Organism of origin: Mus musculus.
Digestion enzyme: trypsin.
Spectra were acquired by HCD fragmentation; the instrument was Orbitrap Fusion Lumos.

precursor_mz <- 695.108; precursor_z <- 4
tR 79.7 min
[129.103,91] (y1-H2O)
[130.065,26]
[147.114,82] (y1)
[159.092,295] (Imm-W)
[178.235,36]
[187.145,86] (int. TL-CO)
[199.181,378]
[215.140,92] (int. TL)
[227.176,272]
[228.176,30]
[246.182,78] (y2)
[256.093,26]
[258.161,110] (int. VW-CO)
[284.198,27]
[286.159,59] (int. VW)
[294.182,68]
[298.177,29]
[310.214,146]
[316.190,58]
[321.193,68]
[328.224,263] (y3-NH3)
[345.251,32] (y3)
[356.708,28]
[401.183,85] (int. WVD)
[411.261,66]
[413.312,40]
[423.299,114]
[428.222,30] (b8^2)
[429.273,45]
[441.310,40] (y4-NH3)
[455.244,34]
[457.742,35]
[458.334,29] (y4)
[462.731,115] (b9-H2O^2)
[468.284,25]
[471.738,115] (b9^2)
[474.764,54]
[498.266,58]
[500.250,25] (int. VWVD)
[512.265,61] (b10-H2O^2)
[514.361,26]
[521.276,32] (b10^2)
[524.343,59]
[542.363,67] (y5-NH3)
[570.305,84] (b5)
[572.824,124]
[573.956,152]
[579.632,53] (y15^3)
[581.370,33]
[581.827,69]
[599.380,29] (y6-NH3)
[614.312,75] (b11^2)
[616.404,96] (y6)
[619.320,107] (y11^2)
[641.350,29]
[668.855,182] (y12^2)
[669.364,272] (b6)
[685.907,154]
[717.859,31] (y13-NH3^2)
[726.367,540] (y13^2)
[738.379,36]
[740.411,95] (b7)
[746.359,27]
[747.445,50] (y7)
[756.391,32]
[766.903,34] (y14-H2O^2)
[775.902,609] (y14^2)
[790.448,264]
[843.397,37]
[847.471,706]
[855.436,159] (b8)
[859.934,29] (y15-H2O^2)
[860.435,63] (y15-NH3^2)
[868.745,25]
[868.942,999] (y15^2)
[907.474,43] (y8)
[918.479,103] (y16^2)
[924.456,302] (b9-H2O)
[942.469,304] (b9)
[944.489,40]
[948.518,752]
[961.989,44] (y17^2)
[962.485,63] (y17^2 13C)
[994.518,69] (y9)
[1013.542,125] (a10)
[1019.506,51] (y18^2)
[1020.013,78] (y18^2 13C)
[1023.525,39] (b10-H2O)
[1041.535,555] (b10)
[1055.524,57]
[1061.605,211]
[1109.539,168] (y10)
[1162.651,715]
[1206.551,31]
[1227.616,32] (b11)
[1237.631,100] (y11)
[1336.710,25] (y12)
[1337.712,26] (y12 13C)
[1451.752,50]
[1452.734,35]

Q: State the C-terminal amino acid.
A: K = lysine.

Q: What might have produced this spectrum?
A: GQREVVADSVWVDVKDSC[+57.0215]MGTLVVK, 0.99
Another precursor seems to contribute: IITLTGPTNAIFK/2 at m/z 694.91, with b2 227.18, y2 294.18, y7 790.45, y8 847.47, y9 948.52, y10 1061.61, y11 1162.65